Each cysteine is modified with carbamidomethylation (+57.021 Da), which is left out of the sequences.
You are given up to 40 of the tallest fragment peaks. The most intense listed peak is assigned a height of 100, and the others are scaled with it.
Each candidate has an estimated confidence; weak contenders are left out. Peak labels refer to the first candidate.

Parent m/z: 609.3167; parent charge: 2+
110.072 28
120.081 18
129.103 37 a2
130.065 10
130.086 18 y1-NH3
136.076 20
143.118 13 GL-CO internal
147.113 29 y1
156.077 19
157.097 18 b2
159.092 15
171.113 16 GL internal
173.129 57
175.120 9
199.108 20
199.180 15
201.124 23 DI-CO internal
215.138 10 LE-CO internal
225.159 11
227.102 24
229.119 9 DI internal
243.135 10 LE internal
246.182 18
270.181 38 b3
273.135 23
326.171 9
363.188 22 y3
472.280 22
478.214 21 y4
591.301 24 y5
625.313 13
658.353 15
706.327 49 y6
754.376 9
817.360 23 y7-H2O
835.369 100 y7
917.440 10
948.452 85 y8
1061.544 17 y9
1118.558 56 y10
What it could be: {"VGLLEDIDSEK": "99%"}
Mods: none | Calculated monoisotopic mass: 1216.6187 Da | Error: +0.1 ppm | Share of listed intensity explained: 63% | Bond coverage: 9 of 10 | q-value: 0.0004 | Source protein: Protein SCD6 (SCD6, P45978) | Protein's organism: Saccharomyces cerevisiae | Neutral mass: 1216.619 Da | Cleavage: one end was not made by the enzyme

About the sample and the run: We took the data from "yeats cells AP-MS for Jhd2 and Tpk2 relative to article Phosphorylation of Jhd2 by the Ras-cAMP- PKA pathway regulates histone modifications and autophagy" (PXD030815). The biological source of the sample is Saccharomyces cerevisiae. Recorded for this sample: material: affinity-purified protein complexes from cell lysate; medium: YPD rich medium; time: grown to OD600 1.0; extract: anti-FLAG or IgG bead affinity purification, on-bead trypsin digest. The proteins were cleaved with trypsin. The fragmentation method was HCD, and the measurements were made on Q Exactive HF.